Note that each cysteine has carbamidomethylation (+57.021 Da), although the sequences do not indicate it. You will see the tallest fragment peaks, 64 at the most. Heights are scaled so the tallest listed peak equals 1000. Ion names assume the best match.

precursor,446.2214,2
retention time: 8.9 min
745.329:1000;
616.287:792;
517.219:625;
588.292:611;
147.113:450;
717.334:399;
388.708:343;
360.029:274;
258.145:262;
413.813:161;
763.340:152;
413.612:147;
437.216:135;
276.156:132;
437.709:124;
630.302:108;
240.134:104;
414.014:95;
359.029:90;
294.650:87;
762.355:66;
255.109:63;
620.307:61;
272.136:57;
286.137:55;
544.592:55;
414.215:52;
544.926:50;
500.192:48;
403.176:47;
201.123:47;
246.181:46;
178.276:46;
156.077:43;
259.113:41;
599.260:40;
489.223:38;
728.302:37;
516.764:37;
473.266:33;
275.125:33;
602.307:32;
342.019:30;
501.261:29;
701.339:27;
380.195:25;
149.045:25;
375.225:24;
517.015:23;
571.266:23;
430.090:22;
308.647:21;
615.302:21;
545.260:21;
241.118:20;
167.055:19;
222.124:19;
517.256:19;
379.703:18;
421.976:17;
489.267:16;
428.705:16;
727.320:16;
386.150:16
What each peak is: 147.113 is y1 +K; 276.156 is y2 +E; 375.225 is y3 +V; 489.267 is y4 +N; 620.307 is y5 +M; 388.708 is y6²⁺ +R; 272.136 is b2 +DR; 403.176 is b3 +M; 517.219 is b4 +N; 259.113 is b4²⁺; 616.287 is b5 +V; 308.647 is b5²⁺; 745.329 is b6 +E; 258.145 is y2-H2O; 379.703 is y6-H2O²⁺; 380.195 is y6-NH3²⁺; 255.109 is b2-NH3; 386.150 is b3-NH3; 500.192 is b4-NH3; 599.260 is b5-NH3; 727.320 is b6-H2O; 728.302 is b6-NH3; 489.223 is a4; 588.292 is a5; 717.334 is a6; 437.216 is prec-H2O²⁺; 437.709 is prec-NH3²⁺; 501.261 is RMNV internal
Proposed peptide: DRMNVEK
Assignment confidence: near certain
Formula: C35H62N12O13S
Monoisotopic mass: 890.4280 Da
Bonds covered: 6 of 6
From protein: Breast cancer type 1 susceptibility protein (BRCA1, P38398)
Residues: 295-301
Organism: Homo sapiens
Precursor neutral mass: 890.428 Da

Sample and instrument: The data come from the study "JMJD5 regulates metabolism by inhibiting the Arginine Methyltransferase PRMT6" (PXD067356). Organisms in this study: Homo sapiens and Mus musculus. Sample details: genotype: JMJD5 catalytically dead mutant. Digested with trypsin. For these measurements the instrument was Orbitrap Fusion Lumos and fragmentation was done by HCD.